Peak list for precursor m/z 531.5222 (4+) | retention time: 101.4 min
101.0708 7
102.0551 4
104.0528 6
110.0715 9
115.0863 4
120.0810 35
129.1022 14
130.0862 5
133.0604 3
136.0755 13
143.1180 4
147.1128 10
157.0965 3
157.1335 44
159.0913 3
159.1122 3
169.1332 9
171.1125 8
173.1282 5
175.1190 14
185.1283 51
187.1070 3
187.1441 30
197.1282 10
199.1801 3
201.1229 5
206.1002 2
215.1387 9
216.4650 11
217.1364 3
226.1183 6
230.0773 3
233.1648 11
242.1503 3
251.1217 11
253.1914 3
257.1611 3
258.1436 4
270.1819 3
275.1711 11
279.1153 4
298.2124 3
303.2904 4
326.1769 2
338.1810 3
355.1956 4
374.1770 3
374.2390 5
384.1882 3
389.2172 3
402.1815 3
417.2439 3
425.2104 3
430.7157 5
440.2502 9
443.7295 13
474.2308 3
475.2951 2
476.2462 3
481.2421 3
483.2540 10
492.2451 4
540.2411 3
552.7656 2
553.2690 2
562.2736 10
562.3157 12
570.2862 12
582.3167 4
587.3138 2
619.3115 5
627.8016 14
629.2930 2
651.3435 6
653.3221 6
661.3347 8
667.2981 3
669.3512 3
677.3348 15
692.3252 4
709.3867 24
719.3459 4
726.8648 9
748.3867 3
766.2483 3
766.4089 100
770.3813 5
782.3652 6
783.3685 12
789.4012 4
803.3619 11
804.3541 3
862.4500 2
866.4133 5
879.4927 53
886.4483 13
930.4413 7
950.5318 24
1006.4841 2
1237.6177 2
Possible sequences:
1) TLEHLEHTYLPQVSHYR 99%
Formula: C96H143N27O28 | Theoretical neutral mass: 2122.0596 Da | Bond coverage: 9 of 16 | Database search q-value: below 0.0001 | From protein: Exocyst complex component 6B (EXOC6B, Q9Y2D4) | Residues the ladder does not order: T1-L2, E3-H4, L5-H7, T8-L10, S14-H15
Peaks accounted for: 101.0708 (imm. Q); 102.0551 (imm. E); 110.0715 (imm. H); 136.0755 (imm. Y); 175.1190 (y1); 187.1441 (a2); 197.1282 (b2-H2O); 215.1387 (b2); 338.1810 (y2); 430.7157 (b7^2); 443.7295 (y7^2); 481.2421 (b4); 562.2736 (y4); 619.3115 (b10^2); 661.3347 (y5); 789.4012 (y6); 886.4483 (y7); 1237.6177 (b10)
Probable second peptide in the scan: LAIGFSTVQK [z=2] - 147.1128 (y1); 185.1283 (b2); 275.1711 (y2); 298.2124 (b3); 374.2390 (y3); 562.3157 (y5); 709.3867 (y6); 766.4089 (y7); 879.4927 (y8); 950.5318 (y9)

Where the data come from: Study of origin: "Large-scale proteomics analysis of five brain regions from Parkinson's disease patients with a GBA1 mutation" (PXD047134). Organism: Homo sapiens. The sample was digested using trypsin. These are HCD spectra acquired on Q Exactive HF.